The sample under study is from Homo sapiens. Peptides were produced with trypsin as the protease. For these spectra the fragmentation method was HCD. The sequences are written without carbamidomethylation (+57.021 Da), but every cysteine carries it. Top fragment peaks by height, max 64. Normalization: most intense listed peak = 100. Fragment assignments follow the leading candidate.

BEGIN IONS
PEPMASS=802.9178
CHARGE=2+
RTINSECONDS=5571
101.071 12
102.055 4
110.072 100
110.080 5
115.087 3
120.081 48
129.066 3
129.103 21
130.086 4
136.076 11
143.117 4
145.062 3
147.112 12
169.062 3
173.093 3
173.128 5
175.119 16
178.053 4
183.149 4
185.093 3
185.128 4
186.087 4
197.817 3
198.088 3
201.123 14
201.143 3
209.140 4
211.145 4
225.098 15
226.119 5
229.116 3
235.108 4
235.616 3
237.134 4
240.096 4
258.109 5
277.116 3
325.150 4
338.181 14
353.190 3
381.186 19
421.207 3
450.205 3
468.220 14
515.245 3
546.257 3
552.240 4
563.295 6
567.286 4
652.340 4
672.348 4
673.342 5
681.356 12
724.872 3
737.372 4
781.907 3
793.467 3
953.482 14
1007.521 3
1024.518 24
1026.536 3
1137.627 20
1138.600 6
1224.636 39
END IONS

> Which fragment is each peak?
175.12 [y1 +R]; 338.18 [y2 +Y]; 567.29 [y4 +TQ]; 793.47 [y6 +LL]; 953.48 [y7 +C]; 1024.52 [y8 +A]; 1137.63 [y9 +L]; 1224.64 [y10 +S]; 681.36 [y11^2+ +H]; 145.06 [b1 +[+43.0058]-T]; 381.19 [b3 +VH]; 468.22 [b4 +S]; 652.34 [b6 +LA]; 672.35 [y11-18^2+]; 226.12 [b2-18]; 450.21 [b4-18]; 563.30 [b5-18]; 353.19 [a3]; 173.13 [int(SL-28)]; 185.13 [int(LA)]; 201.12 [int(SL)]; 209.14 [int(VH-28)]; 225.10 [int(HS)]; 237.13 [int(VH)]; 101.07 [Imm-Q]; 110.07 [Imm-H]; 136.08 [Imm-Y]

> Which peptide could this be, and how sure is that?
[+43.0058]-TVHSLACLLTQYR
Confidence: secure, 99%
Not ruled out: nothing close